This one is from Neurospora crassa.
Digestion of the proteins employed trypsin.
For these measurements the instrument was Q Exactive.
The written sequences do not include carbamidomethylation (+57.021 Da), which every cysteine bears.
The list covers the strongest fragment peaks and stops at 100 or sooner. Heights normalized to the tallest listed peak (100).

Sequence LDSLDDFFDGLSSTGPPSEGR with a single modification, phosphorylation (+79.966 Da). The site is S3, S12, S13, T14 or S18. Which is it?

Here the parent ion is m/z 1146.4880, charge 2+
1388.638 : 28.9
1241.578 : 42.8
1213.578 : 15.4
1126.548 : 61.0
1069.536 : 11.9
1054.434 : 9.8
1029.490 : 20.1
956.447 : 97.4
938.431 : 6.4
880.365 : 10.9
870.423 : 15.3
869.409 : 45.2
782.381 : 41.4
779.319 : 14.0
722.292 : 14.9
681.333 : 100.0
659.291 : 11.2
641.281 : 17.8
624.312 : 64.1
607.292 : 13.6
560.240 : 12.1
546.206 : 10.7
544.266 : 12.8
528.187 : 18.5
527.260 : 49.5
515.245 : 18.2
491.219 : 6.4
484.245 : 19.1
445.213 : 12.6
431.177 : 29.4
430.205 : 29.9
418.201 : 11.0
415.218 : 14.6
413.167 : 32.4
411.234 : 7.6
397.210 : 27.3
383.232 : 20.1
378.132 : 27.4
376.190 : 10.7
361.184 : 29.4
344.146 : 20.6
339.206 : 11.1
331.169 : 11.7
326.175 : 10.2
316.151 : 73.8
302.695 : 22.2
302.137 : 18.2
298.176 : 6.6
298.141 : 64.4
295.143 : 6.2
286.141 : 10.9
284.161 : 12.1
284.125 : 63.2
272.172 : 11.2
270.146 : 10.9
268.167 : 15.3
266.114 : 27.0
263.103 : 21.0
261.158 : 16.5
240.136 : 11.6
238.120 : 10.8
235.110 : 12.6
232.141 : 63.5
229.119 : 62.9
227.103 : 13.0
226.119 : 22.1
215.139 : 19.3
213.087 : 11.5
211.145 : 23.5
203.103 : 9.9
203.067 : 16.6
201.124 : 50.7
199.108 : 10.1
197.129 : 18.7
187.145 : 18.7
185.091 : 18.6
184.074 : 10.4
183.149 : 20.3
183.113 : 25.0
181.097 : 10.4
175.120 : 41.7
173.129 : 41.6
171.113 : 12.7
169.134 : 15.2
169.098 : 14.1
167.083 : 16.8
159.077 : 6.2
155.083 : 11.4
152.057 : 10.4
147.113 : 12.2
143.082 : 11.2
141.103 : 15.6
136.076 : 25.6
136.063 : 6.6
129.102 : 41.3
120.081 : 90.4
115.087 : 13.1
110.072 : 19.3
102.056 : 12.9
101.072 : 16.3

It sits on S18: LDSLDDFFDGLSSTGPPS(+79.97)EGR. Fits S18, not T14: y4+ at 528.187, y6+ at 722.292 and y7+ at 779.319. Modification at S18 explains y4+ at 528.187, y6+ at 722.292 and y7+ at 779.319; modification at S13 does not. A modification at S18 accounts for y4+ at 528.187, y6+ at 722.292 and y7+ at 779.319, whereas one at S12 does not.

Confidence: 0.99
Labelled peaks: 102.056 is immonium E | 120.081 is immonium F | 155.083 is GP internal | 159.077 is TG internal | 171.113 is GL internal | 175.120 is y1+ | 201.124 is a2+ | 203.067 is DS internal | 229.119 is b2+ | 232.141 is y2+ | 235.110 is DF-CO internal | 263.103 is DF internal | 286.141 is DGL internal | 298.141 is b3-H2O+ | 316.151 is b3+ | 344.146 is LDD internal | 361.184 is y3+ | 378.132 is DDF internal | 411.234 is b4-H2O+ | 430.205 is y4-H3PO4+ | 431.177 is DSLD internal | 491.219 is LDDF internal | 527.260 is y5-H3PO4+ | 528.187 is y4+ | 544.266 is b5+ | 624.312 is y6-H3PO4+ | 641.281 is b6-H2O+ | 659.291 is b6+ | 681.333 is y7-H3PO4+ | 722.292 is y6+ | 779.319 is y7+ | 782.381 is y8-H3PO4+ | 869.409 is y9-H3PO4+ | 880.365 is y8+ | 956.447 is y10-H3PO4+ | 1054.434 is y10+ | 1069.536 is y11-H3PO4+ | 1126.548 is y12-H3PO4+ | 1241.578 is y13-H3PO4+ | 1388.638 is y14-H3PO4+